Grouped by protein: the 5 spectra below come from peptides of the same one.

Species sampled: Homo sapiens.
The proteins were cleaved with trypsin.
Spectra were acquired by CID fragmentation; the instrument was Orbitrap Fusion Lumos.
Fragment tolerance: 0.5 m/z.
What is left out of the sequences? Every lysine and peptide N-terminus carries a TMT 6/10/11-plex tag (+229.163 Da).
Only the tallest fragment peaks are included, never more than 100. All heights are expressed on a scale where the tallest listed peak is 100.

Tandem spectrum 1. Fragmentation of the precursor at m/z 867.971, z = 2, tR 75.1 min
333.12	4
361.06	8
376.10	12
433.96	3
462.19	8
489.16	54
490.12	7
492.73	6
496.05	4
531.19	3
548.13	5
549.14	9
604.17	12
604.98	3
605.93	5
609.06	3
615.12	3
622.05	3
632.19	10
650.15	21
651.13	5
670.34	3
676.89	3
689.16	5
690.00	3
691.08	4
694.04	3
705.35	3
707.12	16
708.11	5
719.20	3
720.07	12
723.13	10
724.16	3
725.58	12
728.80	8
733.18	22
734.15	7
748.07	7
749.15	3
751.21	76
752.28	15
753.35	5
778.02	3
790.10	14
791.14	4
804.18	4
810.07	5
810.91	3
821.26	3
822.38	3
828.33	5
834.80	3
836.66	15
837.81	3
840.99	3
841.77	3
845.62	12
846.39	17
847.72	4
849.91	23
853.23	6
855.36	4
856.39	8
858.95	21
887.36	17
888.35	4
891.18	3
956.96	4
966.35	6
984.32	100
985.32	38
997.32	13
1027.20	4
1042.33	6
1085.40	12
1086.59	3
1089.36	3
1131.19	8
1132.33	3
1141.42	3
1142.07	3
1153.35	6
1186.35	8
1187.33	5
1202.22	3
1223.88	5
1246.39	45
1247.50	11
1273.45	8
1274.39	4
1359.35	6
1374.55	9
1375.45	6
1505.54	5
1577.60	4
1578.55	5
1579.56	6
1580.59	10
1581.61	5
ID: MTSTTPPGEDIK, probability 0.99
Identified fragments: y7 = 984.32; b5 = 751.21; y2 = 489.16; b10 = 1246.39; y7 iso1 = 985.32; b5-18 or y4 = 733.18; parent-18^2+ = 858.95; b4 = 650.15; y6 = 887.36; b5 iso1 = 752.28; y8 = 1085.40; y1 = 376.10; y3 = 604.17; b10 iso1 = 1247.50; a5 = 723.13; b4-18 = 632.19; b3 = 549.14; y11 = 1374.55; y10 = 1273.45; b2 = 462.19; b1 = 361.06; y2 iso1 = 490.12; y7-18 = 966.35; y11 iso1 = 1375.45; b4 iso1 = 651.13; y10 iso1 = 1274.39; y6 iso1 = 888.35; a1 = 333.12; y8 iso1 = 1086.59; y3 iso1 = 604.98; b3-18 = 531.19

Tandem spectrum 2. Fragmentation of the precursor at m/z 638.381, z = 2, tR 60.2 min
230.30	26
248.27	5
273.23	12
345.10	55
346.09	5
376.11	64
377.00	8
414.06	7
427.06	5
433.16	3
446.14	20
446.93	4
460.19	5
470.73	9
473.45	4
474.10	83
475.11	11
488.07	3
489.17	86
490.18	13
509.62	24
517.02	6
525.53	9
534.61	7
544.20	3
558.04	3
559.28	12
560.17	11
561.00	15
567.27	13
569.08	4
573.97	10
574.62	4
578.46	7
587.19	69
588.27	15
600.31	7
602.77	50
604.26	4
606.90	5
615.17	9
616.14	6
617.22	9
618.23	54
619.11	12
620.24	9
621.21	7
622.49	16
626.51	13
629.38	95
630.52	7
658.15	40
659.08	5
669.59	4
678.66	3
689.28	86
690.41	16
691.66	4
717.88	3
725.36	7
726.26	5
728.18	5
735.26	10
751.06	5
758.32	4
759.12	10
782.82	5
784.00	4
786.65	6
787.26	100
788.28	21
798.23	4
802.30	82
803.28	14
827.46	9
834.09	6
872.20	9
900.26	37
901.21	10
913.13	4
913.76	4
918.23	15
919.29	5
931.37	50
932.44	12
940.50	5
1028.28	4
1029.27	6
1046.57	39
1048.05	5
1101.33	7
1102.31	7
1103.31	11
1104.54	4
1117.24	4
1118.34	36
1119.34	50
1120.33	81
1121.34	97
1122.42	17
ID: DELAELK, probability 0.99
Identified fragments: b5 = 787.26; parent-18^2+ = 629.38; y2 = 489.17; y4 = 689.28; b2 = 474.10; y5 = 802.30; b3 = 587.19; y1 = 376.11; b1 or y4^2+ = 345.10; y3 = 618.23; y6 = 931.37; b4 = 658.15; b6 = 900.26; b5 iso1 = 788.28; a2 = 446.14; y4 iso1 = 690.41; b3 iso1 = 588.27; y5 iso1 = 803.28; y2 iso1 = 490.18; a3 = 559.28; y3 iso1 = 619.11; y6 iso1 = 932.44; b2 iso1 = 475.11; b6 iso1 = 901.21; y1 iso1 = 377.00; y3-18 = 600.31; b4 iso1 = 659.08; b3-18 = 569.08

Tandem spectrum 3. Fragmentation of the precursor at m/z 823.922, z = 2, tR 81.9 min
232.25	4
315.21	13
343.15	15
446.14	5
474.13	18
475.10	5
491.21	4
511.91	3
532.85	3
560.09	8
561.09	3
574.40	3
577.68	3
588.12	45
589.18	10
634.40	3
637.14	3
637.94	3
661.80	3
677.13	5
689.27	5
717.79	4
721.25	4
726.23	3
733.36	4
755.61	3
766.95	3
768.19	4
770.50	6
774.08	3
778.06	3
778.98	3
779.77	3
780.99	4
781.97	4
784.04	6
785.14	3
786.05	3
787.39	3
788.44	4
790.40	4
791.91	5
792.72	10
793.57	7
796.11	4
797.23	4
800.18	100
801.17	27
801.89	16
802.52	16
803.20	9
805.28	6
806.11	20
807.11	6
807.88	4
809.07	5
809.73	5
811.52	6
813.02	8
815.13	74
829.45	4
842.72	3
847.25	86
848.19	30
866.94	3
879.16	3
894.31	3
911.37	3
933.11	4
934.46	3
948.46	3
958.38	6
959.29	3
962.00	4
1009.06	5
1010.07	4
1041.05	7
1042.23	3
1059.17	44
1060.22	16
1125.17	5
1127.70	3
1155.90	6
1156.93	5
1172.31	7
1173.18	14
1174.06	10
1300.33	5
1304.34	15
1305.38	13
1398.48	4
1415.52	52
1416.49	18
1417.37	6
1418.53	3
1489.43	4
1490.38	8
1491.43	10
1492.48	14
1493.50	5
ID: LMNPDGTTLQDGR, probability 0.99
Identified fragments: b5 = 800.18; y8 = 847.25; parent-18^2+ = 815.13; b11 = 1415.52; y5 or b3 = 588.12; y10 = 1059.17; y8 iso1 = 848.19; b5 iso1 = 801.17; b11 iso1 = 1416.49; b2 = 474.13; y10 iso1 = 1060.22; y12 = 1304.34; b1 = 343.15; y11 = 1173.18; y12 iso1 = 1305.38; a1 = 315.21; y11 iso1 = 1174.06; a3 = 560.09; b7 = 958.38; a2 = 446.14; b11-17 = 1398.48; b7 iso1 = 959.29

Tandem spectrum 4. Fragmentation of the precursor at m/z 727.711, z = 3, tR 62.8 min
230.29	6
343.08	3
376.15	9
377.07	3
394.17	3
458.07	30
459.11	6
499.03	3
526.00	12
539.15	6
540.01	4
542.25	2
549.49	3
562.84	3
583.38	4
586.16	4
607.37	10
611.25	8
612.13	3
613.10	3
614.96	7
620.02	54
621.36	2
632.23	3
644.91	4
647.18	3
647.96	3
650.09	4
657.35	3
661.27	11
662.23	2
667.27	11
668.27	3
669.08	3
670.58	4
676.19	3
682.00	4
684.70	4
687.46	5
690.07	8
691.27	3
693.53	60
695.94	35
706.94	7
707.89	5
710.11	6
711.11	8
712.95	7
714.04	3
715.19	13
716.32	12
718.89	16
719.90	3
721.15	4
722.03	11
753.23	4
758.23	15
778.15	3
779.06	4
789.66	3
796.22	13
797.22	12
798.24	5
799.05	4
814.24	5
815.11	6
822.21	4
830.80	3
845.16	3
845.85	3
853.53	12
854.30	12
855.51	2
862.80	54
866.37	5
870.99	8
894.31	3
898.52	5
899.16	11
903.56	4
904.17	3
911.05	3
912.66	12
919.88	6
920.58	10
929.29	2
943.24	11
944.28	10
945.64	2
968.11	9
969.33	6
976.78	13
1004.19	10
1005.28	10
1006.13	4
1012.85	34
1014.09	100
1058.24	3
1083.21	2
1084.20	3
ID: LDQEVEGGRGDEQYK, probability 0.99
Identified fragments: b11^2+ = 693.53; y9^2+ = 620.02; y13^2+ = 862.80; b2 = 458.07; b12^2+ = 758.23; b4 = 715.19; y4 = 796.22; b6 = 943.24; y3 = 667.27; b9^2+ = 607.37; y1 = 376.15; y2 = 539.15; b2 iso1 = 459.11; b5 = 814.24; b3 = 586.16; b1 = 343.08; y3 iso1 = 668.27; y1 iso1 = 377.07

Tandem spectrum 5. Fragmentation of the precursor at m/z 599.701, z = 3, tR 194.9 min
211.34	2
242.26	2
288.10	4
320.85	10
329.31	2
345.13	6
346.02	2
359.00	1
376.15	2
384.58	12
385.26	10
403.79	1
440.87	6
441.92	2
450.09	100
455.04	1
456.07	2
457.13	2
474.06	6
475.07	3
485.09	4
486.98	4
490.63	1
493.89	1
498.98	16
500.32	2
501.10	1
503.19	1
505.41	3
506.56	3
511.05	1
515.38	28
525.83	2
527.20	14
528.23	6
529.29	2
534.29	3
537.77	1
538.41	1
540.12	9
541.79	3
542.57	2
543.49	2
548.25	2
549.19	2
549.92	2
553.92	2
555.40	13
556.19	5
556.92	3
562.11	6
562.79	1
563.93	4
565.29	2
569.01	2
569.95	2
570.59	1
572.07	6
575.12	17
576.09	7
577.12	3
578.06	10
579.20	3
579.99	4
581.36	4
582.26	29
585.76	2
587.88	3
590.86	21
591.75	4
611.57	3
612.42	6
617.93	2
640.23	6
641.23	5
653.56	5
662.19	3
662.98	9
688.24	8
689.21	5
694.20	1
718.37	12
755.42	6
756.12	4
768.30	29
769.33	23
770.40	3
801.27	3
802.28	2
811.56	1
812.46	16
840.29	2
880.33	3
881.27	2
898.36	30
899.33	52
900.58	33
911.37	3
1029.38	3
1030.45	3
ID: LIALQMPLLTEGIR, probability 0.99
Identified fragments: y8^2+ = 450.09; b6 = 899.33; y8 = 898.36; b5 = 768.30; y9^2+ = 515.38; y5 = 575.12; b13^2+ = 812.46; b7^2+ = 498.98; b3 = 527.20; b8^2+ = 555.40; b5^2+ = 384.58; y6 = 688.24; y5 iso1 = 576.09; y3 = 345.13; b4 = 640.23; y4 = 474.06; b12^2+ = 755.42; b3 iso1 = 528.23; y6 iso1 = 689.21; y9 = 1029.38; y7 = 801.27

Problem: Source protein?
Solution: Dedicator of cytokinesis protein 5 (DOCK5, Q9H7D0).